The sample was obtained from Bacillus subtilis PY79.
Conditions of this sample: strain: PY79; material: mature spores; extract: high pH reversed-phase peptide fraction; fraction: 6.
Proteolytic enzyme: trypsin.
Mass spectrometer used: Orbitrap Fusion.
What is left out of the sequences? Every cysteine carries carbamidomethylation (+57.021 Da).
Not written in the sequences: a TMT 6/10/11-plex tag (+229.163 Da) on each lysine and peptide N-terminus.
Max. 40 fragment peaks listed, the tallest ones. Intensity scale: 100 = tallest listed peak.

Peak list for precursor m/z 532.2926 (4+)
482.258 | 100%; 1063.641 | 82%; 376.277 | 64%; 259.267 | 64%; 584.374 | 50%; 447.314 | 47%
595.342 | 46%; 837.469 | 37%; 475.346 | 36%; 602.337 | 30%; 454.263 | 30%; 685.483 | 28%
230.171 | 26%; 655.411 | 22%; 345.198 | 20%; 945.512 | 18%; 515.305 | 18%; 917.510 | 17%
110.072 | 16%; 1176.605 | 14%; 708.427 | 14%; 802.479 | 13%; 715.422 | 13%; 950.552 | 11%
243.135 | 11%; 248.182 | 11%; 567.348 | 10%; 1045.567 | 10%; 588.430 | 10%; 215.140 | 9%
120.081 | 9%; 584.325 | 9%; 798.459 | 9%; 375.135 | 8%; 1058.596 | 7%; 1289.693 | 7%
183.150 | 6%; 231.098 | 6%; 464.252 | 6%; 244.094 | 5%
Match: DHLLELMQDFAHAK
Confidence: 0.99
Other candidates: none found
Molecular formula: C90[13C]8H154N22[15N]2O26S | Precursor mass error: +0.8 ppm | Intensity explained: 64% | Bond coverage: 13 of 13 | From protein: Stage IV sporulation protein A (spoIVA, P35149) | Protein positions: 334-347 | Species: Bacillus subtilis | Measured neutral mass: 2125.141 Da | Order not shown by the fragments: none
Annotated peaks:
m/z 110.072: imm. H
m/z 120.081: imm. F
m/z 215.140: internal-LE-28
m/z 230.171: intact tag
m/z 243.135: internal-LE
m/z 244.094: internal-QD
m/z 345.198: b_1
m/z 375.135: internal-MQD
m/z 376.277: y_1
m/z 447.314: y_2
m/z 454.263: a_2
m/z 464.252: b_2-18
m/z 482.258: b_2
m/z 567.348: a_3
m/z 584.374: y_3
m/z 595.342: b_3
m/z 655.411: y_4
m/z 708.427: b_4
m/z 802.479: y_5
m/z 837.469: b_5
m/z 917.510: y_6
m/z 950.552: b_6
m/z 1045.567: y_7
m/z 1176.605: y_8
m/z 1289.693: y_9